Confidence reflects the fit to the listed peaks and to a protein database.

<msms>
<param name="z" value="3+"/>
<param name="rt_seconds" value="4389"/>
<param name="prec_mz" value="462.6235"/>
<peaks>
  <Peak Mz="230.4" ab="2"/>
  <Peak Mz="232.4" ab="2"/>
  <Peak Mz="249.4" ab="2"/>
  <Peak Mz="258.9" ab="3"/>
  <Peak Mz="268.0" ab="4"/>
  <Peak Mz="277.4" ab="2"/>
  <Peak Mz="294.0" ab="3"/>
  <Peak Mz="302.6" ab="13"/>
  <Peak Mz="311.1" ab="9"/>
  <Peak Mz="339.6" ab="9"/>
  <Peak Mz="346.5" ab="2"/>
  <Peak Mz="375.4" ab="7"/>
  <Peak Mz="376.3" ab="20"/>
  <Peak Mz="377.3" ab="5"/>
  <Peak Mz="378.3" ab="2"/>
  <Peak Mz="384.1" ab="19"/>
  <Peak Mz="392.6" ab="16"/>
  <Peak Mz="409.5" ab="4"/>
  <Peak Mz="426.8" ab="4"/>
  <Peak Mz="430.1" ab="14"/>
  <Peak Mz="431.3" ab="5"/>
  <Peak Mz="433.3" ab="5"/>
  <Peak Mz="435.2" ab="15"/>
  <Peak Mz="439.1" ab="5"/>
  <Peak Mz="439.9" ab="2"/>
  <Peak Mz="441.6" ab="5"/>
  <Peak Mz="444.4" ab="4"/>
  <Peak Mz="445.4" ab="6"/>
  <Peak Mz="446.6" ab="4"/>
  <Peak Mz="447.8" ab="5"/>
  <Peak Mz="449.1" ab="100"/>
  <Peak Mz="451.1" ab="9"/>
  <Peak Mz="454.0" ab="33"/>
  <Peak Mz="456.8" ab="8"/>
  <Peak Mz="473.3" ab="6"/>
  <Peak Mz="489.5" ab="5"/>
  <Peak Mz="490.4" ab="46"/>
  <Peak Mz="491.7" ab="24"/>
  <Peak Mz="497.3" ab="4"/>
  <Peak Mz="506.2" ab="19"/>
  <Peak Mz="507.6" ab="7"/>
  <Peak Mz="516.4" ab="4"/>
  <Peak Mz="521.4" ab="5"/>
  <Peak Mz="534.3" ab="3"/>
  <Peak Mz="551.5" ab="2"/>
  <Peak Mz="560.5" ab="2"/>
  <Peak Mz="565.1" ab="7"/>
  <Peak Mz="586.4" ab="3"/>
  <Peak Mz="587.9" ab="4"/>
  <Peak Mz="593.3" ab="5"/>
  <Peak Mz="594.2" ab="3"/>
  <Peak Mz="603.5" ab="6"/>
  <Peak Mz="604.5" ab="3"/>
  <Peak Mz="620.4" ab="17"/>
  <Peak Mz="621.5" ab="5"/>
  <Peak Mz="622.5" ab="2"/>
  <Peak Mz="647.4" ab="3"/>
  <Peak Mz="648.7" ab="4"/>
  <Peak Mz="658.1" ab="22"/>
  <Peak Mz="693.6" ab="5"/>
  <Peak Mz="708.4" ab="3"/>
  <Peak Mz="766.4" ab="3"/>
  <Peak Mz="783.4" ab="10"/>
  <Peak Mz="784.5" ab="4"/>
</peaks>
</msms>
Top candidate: K[+229.1629]YVYLNK[+229.1629] (weak); or [+229.1629]-KYVYLNK[+229.1629] (very weak)
Measured neutral mass: 1384.849 Da
Fragment ions (top candidate):
| m/z | ion |
|---|---|
| 449.1 | b5^2 |
| 490.4 | y2 |
| 376.3 | y1 |
| 384.1 | y4^2 |
| 620.4 | b3 |
| 392.6 | b4^2 |
| 783.4 | b4 |
| 311.1 | b3^2 |
| 377.3 | y1 13C |
| 621.5 | b3 13C |
| 433.3 | y5^2 |
| 521.4 | b2 |
| 784.5 | b4 13C |

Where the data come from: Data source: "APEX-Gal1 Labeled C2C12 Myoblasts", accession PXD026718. Source species: Mus musculus. The study looks for cell-surface interaction partners of the glycan binding protein galectin-1 in mouse myoblasts, since these interactions influence myogenic differentiation. A proximity labeling (APEX) galectin-1 construct biotinylated nearby proteins, which were enriched on streptavidin and quantified by TMT-multiplexed LC-MS/MS. Sample conditions: strain: C2C12; material: myoblast cells; treatment: APEX-galectin-1 proximity labeling; extract: streptavidin enrichment of biotinylated proteins. Protein digestion was performed with trypsin. Acquired on Orbitrap Fusion with CID. Expect fragment mass errors of up to 0.5 m/z.